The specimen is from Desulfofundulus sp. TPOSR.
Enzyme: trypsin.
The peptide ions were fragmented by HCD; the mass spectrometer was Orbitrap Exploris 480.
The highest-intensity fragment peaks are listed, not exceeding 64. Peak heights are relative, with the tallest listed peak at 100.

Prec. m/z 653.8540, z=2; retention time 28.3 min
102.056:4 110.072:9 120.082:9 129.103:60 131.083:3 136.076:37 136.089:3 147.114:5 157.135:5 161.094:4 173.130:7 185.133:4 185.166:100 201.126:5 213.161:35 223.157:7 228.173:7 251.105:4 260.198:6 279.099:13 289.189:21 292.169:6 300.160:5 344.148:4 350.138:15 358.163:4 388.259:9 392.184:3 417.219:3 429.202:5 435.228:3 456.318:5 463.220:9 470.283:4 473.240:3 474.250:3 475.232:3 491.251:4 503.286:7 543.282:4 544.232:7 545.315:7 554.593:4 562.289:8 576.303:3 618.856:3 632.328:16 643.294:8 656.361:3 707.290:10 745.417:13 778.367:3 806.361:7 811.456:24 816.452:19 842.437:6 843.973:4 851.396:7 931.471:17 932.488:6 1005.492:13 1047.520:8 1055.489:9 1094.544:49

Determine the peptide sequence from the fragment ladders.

The neutral mass calculated from the precursor m/z 653.8540 and charge 2+ is 1305.693 Da.

y-ion ladder, read starting at the C-terminus, from H2O plus a proton (19.018):
y2 161.094: +142.076 = possibly A + A
y3 289.189: +128.095 = K
y4 388.259: +99.070 = V
y5 503.286: +115.027 = D
y6 632.328: +129.042 = E
y7 745.417: +113.089 = L/I
y8 816.452: +71.035 = A
y9 931.471: +115.019 = D
y10 1094.544: +163.073 = Y
From the last y ion up to MH+: 212.16 = tentatively L/I + V, order unknown

b ions read from the N-terminal end; the starting point is a proton (1.007):
b2 213.161: +212.154 = tentatively L/I + V, order unknown
b4 491.251: +278.090 = tentatively D + Y, or F + M, or M + M(+15.99), order unknown
b5 562.289: +71.038 = A

These singly charged ions give only part of the sequence: <gap 212.154>YDALEDVK<gap 142.076>. Read L as L or I.

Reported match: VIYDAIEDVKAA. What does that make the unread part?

- VI: calculated 212.152, observed 212.154
- AA: calculated 142.074, observed 142.076
The peptide's calculated mass is 1305.682 Da.

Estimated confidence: high
Ion assignments: Imm-E = 102.056, Imm-Y = 136.076, y2 = 161.094, a2 = 185.166, b2 = 213.161, int. VK = 228.173, int. YD-CO = 251.105, int. YD = 279.099, y3 = 289.189, int. DAI = 300.160, int. EDV = 344.148, int. YDA = 350.138, int. IED = 358.163, y4 = 388.259, int. IYD = 392.184, int. DAIE = 429.202, int. IYDA = 463.220, b4-H2O = 473.240, b4 = 491.251, y5 = 503.286, b5 = 562.289, y6 = 632.328, y7 = 745.417, y8 = 816.452, y9 = 931.471, y10 = 1094.544